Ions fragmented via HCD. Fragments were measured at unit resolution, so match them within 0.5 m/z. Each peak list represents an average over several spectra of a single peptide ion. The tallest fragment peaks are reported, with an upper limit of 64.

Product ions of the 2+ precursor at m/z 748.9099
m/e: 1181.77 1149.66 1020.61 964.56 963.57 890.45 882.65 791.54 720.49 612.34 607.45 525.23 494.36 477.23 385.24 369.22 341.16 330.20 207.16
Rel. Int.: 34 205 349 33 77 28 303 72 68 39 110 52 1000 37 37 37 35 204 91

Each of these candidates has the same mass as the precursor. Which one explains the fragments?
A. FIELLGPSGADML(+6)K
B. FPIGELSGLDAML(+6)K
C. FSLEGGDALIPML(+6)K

FSLEGGDALIPML(+6)K, listed as C. Count the b and y ions that match: 0 for A, 1 for B and 9 for C.

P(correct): 0.99
Explained peaks: 207.16 a2+, 330.20 b3-H2O+, 477.23 b4+, 494.36 y4+, 607.45 y5+, 720.49 y6+, 791.54 y7+, 890.45 b9+, 963.57 y9+, 964.56 y9+ isotope, 1020.61 y10+, 1149.66 y11+